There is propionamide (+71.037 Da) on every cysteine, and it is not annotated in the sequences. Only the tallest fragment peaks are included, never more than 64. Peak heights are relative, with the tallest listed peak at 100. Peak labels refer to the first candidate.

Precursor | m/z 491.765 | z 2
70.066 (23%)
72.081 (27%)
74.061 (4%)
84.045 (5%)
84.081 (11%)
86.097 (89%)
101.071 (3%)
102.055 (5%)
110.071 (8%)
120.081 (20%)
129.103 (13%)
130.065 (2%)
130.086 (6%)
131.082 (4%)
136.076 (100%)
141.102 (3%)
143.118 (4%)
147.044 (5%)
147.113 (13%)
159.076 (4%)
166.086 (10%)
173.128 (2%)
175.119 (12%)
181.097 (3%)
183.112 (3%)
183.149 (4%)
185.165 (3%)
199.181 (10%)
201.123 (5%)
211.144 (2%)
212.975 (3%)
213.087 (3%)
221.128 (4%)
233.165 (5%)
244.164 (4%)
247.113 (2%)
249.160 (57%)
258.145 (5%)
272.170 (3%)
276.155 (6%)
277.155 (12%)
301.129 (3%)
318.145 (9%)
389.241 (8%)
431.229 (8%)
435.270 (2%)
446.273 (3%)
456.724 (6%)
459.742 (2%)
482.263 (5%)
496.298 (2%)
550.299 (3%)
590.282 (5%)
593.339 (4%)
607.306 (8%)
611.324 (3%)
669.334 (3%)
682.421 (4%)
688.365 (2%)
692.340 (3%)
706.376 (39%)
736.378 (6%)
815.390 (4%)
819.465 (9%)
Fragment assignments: y1 = 147.113; y2 = 276.155; y3 = 389.241; y4 = 607.306; y5 = 706.376; y6 = 819.465; b2 = 277.155; y1-H2O = 129.103; y1-NH3 = 130.086; y2-H2O = 258.145; y4-NH3 = 590.282; y5-H2O = 688.365; a2 = 249.160; internal-VW(+31.99) = 318.145; internal-LVW(+31.99) = 431.229; Imm-V = 72.081; Imm-E-H2O = 84.045; Imm-K-NH3 = 84.081; Imm-L/I = 86.097; Imm-E = 102.055; Imm-Y = 136.076
ID: YLVW(+31.99)LEK (very likely, 90%)
Bond coverage: 6 of 6
Residues the ladder does not order: none

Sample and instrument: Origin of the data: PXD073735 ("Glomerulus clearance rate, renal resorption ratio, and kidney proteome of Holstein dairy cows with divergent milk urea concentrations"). In terms of species, the sample is from Bos taurus. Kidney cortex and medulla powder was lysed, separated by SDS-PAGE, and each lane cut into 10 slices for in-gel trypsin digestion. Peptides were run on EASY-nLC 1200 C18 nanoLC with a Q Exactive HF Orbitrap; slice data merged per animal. Experimental condition: strain: German Holstein; material: kidney cortex and medulla; medium: total mixed ration, 15% crude protein. Digestion was done with trypsin. The instrument in this experiment was Q Exactive HF.